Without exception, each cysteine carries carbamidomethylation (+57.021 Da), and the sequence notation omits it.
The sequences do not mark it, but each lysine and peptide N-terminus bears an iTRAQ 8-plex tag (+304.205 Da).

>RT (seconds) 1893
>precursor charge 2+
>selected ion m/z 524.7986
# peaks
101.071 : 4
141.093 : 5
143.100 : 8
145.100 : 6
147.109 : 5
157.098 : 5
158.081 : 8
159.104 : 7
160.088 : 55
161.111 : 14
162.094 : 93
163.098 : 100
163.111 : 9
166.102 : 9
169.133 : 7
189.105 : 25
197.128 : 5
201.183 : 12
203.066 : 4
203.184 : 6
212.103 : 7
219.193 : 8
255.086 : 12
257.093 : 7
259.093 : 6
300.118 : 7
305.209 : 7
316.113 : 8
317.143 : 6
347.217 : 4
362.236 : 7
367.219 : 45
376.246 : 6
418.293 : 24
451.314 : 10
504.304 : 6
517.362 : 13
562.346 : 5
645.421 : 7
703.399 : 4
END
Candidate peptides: unassigned
Observed mass: 1047.583 Da

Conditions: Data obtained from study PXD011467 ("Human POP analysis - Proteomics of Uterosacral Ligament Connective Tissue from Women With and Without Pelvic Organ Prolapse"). Sample from Homo sapiens. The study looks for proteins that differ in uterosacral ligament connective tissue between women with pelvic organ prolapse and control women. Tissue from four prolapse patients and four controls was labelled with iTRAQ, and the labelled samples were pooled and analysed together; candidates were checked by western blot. Experimental condition: material: uterosacral ligament connective tissue. Proteins were proteolysed with trypsin. Measured on Q Exactive.